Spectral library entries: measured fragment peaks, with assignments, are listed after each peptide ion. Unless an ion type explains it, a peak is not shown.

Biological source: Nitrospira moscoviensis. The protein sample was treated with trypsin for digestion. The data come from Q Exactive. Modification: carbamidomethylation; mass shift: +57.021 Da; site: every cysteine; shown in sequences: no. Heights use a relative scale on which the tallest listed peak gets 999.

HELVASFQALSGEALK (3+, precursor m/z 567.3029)
- 120.080 999 [imm. F]
- 619.316 140 [b6-H2O]
- 129.102 131 [y1-H2O]
- 637.329 129 [b6]
- 604.330 127 [y6]
- 207.111 122 [int SF-CO]
- 788.446 97 [y8]
- 267.108 88 [b2]
- 147.112 85 [y1]
- 479.259 79 [b4]
- 345.140 75 [int SGEA]
- 717.419 74 [y7]
- 550.298 67 [b5]
- 201.122 66 [int LS]
- 380.191 64 [b3]
- 274.102 61 [int SGE]
- 213.159 59 [int LV]
- 517.295 54 [y5]
- 276.133 54 [int FQ]
- 217.097 53 [int SF-H2O]
- 235.107 52 [int SF]
- 185.164 50 [int LV-CO]
- 899.474 46 [y9-NH3]
- 362.181 45 [b3-H2O]
- 258.107 41 [int GEA]
Assignment confidence: 99%